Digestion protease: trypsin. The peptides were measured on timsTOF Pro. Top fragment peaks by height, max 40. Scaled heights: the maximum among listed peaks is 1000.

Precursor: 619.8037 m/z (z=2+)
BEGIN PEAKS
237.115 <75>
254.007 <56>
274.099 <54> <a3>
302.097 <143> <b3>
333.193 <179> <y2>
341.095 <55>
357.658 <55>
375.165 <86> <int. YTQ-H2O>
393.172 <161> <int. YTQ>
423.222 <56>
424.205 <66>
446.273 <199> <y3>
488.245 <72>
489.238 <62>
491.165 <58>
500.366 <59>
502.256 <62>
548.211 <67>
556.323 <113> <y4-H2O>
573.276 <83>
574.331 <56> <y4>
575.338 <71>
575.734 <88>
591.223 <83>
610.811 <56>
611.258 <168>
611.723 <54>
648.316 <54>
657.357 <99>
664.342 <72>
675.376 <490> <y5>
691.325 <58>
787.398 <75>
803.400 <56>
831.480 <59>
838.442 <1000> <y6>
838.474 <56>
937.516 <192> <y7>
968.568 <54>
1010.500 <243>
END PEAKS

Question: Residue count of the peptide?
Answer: A total of 10 residues.

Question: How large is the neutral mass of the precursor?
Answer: Take the m/z, subtract 1.00728, multiply what remains by 2, and you get 1237.593 Da.

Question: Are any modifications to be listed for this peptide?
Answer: No, none to report.

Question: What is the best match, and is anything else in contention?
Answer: GDEVYTQLWK, near certain, 99%

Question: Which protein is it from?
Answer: Cerebellin 13 (cbln13, A0A6P6JM62, Carassius auratus), residues 177 to 186.

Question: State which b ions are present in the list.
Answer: b3.